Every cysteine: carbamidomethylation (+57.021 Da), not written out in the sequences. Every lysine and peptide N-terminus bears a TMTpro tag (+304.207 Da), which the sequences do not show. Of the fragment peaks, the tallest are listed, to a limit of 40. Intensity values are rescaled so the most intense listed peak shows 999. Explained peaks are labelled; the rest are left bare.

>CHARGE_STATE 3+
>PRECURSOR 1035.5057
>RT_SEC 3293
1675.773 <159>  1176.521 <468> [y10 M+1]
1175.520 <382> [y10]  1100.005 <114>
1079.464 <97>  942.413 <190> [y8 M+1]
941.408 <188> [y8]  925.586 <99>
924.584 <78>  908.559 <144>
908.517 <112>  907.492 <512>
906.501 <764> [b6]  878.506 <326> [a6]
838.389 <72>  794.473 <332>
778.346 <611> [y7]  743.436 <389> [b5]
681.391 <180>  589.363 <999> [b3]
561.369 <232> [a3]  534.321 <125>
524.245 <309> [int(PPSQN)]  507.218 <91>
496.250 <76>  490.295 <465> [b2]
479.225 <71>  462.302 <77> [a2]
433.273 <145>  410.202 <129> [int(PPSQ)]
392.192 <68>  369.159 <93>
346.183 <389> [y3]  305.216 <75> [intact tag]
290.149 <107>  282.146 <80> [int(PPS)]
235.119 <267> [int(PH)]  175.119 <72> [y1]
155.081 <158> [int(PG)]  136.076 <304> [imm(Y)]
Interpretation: GQVPGYPPSQNPGMTLPHYPYGDGNR isolated at M+1
P(correct): 0.40
Other contenders: anything else (0.60)

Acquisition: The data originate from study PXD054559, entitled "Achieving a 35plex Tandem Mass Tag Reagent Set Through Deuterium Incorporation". In terms of species, the sample is from Homo sapiens. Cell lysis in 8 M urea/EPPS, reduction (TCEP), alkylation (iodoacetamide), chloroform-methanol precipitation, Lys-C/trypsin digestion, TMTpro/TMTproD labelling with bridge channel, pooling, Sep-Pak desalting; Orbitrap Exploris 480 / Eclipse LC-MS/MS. Experimental condition: material: cells. The peptides come from proteins digested with trypsin. The fragmentation method was HCD.